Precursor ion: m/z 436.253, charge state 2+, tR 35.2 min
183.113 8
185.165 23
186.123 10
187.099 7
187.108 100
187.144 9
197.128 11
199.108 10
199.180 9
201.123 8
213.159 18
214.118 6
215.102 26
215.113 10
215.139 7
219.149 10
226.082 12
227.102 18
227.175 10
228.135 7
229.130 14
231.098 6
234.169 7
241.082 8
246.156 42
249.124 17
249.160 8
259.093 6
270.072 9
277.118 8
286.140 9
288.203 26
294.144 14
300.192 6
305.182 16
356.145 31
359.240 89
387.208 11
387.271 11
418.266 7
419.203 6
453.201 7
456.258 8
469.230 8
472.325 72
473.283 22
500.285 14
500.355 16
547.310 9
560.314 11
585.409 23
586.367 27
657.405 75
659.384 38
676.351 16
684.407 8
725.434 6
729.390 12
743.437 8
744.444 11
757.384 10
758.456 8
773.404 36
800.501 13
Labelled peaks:
246.156: y2
359.240: y3
473.283: y4
586.367: y5
657.405: y6
215.102: b2
286.140: b3
229.130: y2-NH3
456.258: y4-NH3
187.108: a2
Top hit: DVALNIAR
Probability: 98%
Elemental formula: C37H66N12O12
Monoisotopic mass: 870.4923 Da
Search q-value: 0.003
Source protein: N-acetylmuramoyl-L-alanine amidase (amiB, Q8KGB4)
Protein positions: 337-344
Species: Chlorobaculum tepidum
Residues whose order the peaks leave open: D1-V2, A7-R8

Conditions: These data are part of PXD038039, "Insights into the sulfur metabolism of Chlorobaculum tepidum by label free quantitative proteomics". The sample was obtained from Chlorobaculum tepidum TLS. Sample details: material: extracellular sulfur globules; time: 20 hours post incubation. Protease: trypsin. Spectra were acquired by HCD fragmentation.